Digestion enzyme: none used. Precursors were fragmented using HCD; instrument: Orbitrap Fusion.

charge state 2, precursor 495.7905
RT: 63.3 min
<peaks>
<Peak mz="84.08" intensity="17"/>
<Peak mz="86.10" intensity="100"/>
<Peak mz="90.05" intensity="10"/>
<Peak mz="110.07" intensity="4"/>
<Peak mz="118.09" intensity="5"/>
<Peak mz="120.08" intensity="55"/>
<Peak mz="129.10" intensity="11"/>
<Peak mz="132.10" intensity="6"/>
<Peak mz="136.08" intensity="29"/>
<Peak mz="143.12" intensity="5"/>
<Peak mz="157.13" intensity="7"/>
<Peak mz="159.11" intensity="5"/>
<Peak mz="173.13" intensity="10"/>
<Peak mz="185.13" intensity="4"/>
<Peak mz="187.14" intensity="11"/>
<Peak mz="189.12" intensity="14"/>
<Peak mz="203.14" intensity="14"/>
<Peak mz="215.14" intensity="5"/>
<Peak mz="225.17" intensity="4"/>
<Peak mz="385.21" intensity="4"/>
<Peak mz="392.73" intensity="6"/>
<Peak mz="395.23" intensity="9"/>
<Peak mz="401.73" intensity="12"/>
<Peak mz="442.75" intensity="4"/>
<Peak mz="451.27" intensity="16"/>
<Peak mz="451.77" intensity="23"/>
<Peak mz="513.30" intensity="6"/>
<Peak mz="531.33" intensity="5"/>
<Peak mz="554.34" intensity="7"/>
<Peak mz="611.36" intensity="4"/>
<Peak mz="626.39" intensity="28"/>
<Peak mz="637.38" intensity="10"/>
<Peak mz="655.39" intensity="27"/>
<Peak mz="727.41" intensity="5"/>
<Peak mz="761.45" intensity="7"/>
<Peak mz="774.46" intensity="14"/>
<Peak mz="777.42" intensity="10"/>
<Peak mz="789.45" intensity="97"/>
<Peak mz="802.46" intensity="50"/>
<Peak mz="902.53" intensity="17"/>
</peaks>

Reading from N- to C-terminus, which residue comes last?
Alanine [A].

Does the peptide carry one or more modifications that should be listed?
No, none to report.

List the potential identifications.
RLLGNTFVA
Estimated probability: 99%

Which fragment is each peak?
86.10 (immonium L/I), 90.05 (y1), 120.08 (immonium F), 189.12 (y2), 392.73 (b7-H2O 2+), 401.73 (b7 2+), 442.75 (b8-NH3 2+), 451.27 (b8 2+), 554.34 (b5), 637.38 (b6-H2O), 655.39 (b6), 774.46 (a7), 802.46 (b7)
Likely co-fragmented peptide: KLAEALYIA/2 at m/z 496.29, with 203.14 (y2), 513.30 (b5), 626.39 (b6), 789.45 (b7), 902.53 (b8)